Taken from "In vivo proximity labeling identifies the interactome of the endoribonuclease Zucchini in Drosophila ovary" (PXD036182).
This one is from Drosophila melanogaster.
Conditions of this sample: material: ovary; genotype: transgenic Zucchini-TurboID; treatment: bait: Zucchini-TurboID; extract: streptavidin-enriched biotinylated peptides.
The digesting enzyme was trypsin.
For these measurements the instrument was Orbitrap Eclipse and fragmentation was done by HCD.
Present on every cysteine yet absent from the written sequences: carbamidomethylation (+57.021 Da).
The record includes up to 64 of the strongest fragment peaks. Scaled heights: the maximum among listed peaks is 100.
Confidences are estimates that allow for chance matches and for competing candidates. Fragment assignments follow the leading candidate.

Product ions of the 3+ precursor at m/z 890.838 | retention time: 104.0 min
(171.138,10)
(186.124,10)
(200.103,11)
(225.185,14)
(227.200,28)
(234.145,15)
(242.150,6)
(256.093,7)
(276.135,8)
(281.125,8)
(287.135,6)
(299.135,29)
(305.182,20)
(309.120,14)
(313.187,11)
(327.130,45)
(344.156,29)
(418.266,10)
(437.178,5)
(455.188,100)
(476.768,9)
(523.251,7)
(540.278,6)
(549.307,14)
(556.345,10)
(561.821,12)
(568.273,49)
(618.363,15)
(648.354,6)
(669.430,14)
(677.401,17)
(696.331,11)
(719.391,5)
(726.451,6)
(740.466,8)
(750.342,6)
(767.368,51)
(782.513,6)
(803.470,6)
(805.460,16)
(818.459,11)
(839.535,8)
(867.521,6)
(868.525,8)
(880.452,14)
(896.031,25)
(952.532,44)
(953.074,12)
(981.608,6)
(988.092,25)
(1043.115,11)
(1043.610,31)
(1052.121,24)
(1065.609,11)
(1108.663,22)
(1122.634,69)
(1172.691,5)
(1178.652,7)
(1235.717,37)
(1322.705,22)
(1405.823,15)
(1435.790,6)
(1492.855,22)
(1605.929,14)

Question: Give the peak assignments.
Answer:
mz,ion
455.188,b(5)
1122.634,y(10)
767.368,b(8)
568.273,b(6)
327.130,b(4)
952.532,y(8)
1235.717,y(11)
1043.610,y(20)-NH3++
344.156,internal GSAQ
299.135,a(4)
896.031,y(17)++
988.092,y(19)++
1052.121,y(20)++
1108.663,y(21)++
1322.705,b(14)
1492.855,y(14)
305.182,y(3)
677.401,y(6)
805.460,y(7)
234.145,y(2)
618.363,y(11)++
1405.823,y(13)
549.307,y(5)
880.452,b(9)
1605.929,y(15)
309.120,b(4)-H2O
561.821,y(10)++
313.187,internal AQI
696.331,b(7)
1043.115,y(20)-H2O++
1065.609,y(9)
200.103,internal AQ
186.124,internal GK
418.266,y(4)
476.768,y(8)++
276.135,internal FQ
1178.652,b(12)
256.093,b(3)
540.278,a(6)
287.135,internal SAQ
803.470,y(15)++
1435.790,b(15)
242.150,internal QI
750.342,b(8)-NH3
867.521,y(16)++
437.178,b(5)-H2O
1172.691,y(22)++

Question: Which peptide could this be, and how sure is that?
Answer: [Gln->pyro-Glu]-QGSAQIQALGKLSGILGIFQKMIASK
P(correct): 99%

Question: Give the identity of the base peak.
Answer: The peak at m/z 455.188 belongs to b(5), i.e. the first 5 residues (QGSAQ), charge 1+.

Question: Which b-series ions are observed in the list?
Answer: b3, b4, b5, b6, b7, b8, b9, b12, b14 and b15.